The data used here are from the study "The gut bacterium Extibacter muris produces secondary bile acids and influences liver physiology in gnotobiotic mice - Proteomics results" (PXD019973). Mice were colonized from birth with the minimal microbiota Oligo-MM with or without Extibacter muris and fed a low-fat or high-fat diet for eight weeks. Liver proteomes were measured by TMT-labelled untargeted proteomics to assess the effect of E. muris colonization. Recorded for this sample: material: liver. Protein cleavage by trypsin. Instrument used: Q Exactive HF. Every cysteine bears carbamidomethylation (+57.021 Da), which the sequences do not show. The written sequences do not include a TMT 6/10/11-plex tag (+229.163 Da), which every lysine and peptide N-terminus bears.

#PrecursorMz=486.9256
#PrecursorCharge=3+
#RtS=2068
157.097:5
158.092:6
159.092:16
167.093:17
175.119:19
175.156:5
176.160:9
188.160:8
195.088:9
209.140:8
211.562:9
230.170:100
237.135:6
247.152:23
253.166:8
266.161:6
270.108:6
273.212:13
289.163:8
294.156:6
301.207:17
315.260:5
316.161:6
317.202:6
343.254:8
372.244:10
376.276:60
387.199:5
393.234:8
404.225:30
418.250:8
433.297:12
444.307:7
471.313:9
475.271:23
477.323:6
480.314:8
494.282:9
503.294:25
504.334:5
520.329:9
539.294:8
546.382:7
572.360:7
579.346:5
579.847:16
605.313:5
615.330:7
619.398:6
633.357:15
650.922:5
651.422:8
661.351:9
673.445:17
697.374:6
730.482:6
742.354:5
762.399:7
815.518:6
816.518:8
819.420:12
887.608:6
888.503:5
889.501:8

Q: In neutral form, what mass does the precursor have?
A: 1457.755 Da; that is (m/z − 1.00728) times 3.

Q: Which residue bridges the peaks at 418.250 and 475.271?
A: The distance between the peaks is 57.021, which fits the residue mass of glycine (G), 57.021.

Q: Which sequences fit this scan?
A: STGWTGHVAGTR
How sure: almost certain, 99%

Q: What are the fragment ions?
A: {"158.092": "y1-17", "159.092": "immonium W", "175.119": "y1", "230.170": "whole tag", "294.156": "internal GHV", "316.161": "y3-17", "317.202": "b1", "387.199": "y4-17", "404.225": "y4", "418.250": "b2", "475.271": "b3", "503.294": "y5", "633.357": "a4", "661.351": "b4", "697.374": "y7", "762.399": "b5", "819.420": "b6"}

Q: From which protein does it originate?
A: Nicotinate-nucleotide pyrophosphorylase [carboxylating] (Qprt, Q91X91), residues 127 to 138.

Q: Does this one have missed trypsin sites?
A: No missed cleavages.

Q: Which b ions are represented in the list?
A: b1, b2, b3, b4, b5 and b6.